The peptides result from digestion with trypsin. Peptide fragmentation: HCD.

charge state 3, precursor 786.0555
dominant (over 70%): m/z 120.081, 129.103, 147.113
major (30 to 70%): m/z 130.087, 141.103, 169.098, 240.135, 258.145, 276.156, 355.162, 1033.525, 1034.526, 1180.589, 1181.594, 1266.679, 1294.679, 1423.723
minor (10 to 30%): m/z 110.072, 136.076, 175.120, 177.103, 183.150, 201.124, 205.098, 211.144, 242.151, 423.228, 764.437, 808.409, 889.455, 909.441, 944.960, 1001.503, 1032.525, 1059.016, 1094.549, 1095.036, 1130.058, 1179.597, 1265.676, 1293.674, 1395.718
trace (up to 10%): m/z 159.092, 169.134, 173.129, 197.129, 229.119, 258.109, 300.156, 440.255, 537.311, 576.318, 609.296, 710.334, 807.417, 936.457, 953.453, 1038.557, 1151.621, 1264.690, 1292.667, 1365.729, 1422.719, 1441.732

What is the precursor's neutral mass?
With 1.00728 as the proton mass, (m/z − 1.00728) × 3 = 2355.145 Da.

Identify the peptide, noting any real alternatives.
{"PAADLASDAAFFRDVVTGEFEK": "99%"}

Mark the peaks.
[(120.08, "F immonium"), (129.10, "y1-H2O+"), (130.09, "y1-NH3+"), (141.10, "a2+"), (147.11, "y1+"), (169.10, "b2+"), (173.13, "internal-VT-CO"), (201.12, "internal-VT"), (229.12, "internal-DL"), (240.14, "b3+"), (258.11, "internal-AAD"), (258.15, "y2-H2O+"), (276.16, "y2+"), (300.16, "internal-ADL"), (355.16, "b4+"), (423.23, "y3+"), (609.30, "y5+"), (710.33, "y6+"), (808.41, "y14++"), (909.44, "y16++"), (944.96, "y17++"), (1001.50, "y18++"), (1059.02, "y19++"), (1130.06, "y21++"), (1179.60, "y10+")]

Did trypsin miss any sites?
Yes: after R13 (1 in all).

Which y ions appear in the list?
y1, y2, y3, y5, y6, y10, y14, y16, y17, y18, y19 and y21.

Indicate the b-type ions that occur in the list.
b2, b3 and b4.

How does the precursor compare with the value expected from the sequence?
From the calculated m/z, 786.0534, an error of +2.7 ppm follows.